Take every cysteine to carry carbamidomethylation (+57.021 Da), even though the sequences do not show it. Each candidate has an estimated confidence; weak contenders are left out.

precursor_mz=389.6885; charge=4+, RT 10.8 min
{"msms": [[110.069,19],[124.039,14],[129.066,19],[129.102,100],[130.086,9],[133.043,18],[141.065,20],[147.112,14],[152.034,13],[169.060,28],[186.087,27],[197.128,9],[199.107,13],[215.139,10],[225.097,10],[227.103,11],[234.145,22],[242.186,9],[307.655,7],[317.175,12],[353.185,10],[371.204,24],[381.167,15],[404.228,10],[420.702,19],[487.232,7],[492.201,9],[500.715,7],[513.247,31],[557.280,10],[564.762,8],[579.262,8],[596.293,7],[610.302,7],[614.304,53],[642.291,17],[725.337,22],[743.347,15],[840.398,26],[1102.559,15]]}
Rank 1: GQELKCPEGWHSK - almost certain, 99%
Mods: only the fixed ones
Calculated mass: 1554.7249 Da
Precursor error: -0.0 ppm
Intensity explained: 71%
Bonds covered: 10 of 12
From protein: Uncharacterized protein (SMACR_05197, A0A8S8ZSJ1)
Protein positions: 89-101
Protein's organism: Sordaria macrospora
Specificity: one end was not made by the enzyme
Peak assignments:
- 147.112: y1
- 234.145: y2
- 371.204: y3
- 557.280: y4
- 614.304: y5
- 307.655: y5^2+
- 743.347: y6
- 840.398: y7
- 420.702: y7^2+
- 500.715: y8^2+
- 564.762: y9^2+
- 186.087: b2
- 129.102: y1-H2O
- 130.086: y1-NH3
- 596.293: y5-H2O
- 725.337: y6-H2O
- 492.201: y8-NH3^2+
- 169.060: b2-NH3
- 199.107: int PE-CO
- 225.097: int HS
- 227.103: int PE
- 242.186: int LK
- 381.167: int GWH
- 110.069: imm. H
- 133.043: imm. C(cam)

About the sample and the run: The sample is from Sordaria macrospora. Recorded for this sample: strain: R19027 (wild type); genotype: wild type; genome: PRJNA391581; material: mycelium; time: 7 days; medium: BMM liquid medium; method: trypsin digestion, pH 8. Protein cleavage by trypsin.